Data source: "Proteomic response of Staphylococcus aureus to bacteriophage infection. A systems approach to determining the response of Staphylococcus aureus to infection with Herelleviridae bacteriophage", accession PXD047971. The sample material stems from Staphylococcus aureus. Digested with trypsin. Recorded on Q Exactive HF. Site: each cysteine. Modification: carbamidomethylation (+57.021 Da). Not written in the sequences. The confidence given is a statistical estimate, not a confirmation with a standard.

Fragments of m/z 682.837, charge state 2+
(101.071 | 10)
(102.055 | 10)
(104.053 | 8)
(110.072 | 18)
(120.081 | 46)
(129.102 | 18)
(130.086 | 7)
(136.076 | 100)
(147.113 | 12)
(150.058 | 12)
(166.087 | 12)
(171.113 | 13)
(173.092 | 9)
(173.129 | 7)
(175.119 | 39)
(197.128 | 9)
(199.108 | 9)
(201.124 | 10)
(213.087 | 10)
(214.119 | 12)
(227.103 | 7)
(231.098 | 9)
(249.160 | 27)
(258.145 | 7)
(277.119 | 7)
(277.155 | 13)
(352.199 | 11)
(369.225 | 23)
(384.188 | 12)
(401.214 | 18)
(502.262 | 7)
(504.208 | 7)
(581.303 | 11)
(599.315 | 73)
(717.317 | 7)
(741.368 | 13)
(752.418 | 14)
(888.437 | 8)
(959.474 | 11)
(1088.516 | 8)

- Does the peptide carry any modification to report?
  No reportable modification.

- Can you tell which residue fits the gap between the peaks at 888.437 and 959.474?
  The two peaks differ by 71.037; this matches alanine (A), residue mass 71.037.

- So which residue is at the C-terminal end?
  R (arginine).

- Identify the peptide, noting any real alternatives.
  IYEAFGWEPPR 0.99

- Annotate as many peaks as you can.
  imm(Y) 136.076
imm(F) 120.081
y1 175.119
a2 249.160
y3 369.225
y6 741.368
b2 277.155
y3-NH3 352.199
y8 959.474
imm(E) 102.055
internal EP-CO 199.108
y7 888.437
y9 1088.516
internal EP 227.103

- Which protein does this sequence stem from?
  Glutamate--tRNA ligase (gltX, P67021), residues 228 to 238.

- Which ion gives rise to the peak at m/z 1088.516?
  At m/z 1088.516: y9, corresponding to the last 9 residues (EAFGWEPPR), charge 1+.